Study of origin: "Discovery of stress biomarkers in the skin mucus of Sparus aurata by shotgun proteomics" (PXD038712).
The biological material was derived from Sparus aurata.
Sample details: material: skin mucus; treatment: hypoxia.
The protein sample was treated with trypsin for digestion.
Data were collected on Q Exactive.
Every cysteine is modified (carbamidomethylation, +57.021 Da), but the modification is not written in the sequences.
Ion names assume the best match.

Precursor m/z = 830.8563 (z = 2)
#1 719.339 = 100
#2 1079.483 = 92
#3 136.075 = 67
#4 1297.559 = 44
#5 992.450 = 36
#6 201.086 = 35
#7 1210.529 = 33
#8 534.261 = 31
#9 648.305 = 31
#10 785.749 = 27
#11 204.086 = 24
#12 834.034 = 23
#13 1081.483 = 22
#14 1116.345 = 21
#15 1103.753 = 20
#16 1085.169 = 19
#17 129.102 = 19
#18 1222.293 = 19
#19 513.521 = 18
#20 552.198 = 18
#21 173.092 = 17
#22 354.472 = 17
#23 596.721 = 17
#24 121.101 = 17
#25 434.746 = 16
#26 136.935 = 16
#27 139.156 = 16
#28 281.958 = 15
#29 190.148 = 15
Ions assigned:
* 136.075 = immonium Y
* 173.092 = a2+
* 201.086 = b2+
* 534.261 = y6+
* 648.305 = y7+
* 719.339 = y8+
* 992.450 = y10+
* 1079.483 = y11+
* 1210.529 = y12+
* 1297.559 = y13+
Call: EAYSMSCIANGGTSGR
Assignment confidence: confident
Other contenders: none
Modifications: only the fixed ones | Calculated monoisotopic mass: 1659.6981 Da | Error: -0.0 ppm | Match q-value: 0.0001 | Source protein: Echinoderm microtubule-associated protein-like 4 (LOC115597163, A0A671XXX1) | Residues: 84-99 | Taxon: Sparus aurata | Precursor neutral mass: 1659.698 Da | Order not fixed by the main ion series: E1-A2, C7-I8, G11-R16